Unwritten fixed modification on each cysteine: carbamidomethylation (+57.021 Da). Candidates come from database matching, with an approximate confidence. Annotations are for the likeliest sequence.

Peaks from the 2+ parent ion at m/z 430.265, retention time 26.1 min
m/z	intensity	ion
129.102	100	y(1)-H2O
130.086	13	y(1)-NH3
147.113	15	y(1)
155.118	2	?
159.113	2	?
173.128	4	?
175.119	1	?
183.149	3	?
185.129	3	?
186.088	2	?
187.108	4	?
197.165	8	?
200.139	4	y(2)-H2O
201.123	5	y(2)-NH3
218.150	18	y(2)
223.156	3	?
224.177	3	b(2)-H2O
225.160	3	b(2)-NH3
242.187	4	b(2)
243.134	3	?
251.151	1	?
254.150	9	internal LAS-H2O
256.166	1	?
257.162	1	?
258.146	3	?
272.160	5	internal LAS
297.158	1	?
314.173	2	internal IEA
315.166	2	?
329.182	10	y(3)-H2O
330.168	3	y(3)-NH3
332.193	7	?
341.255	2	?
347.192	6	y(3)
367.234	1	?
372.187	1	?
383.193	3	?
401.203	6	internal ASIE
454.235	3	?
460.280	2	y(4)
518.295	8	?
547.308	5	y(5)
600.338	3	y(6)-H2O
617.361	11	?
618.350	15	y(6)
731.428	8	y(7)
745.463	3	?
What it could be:
1) KLASIEAK	very high, 99%
PTMs: none
Chemical formula: C38H70N10O12
Calculated mass: 858.5175 Da
Intensity explained: 75%
Backbone bonds with an ion: 7 of 7
Taxon: Treponema denticola
Precursor neutral mass: 858.515 Da

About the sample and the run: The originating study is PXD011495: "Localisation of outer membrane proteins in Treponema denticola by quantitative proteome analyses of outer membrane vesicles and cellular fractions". The sample was obtained from Treponema denticola ATCC 35405. Conditions of this sample: strain: ATCC 35405. Proteins were proteolysed with trypsin. MS used: Q Exactive.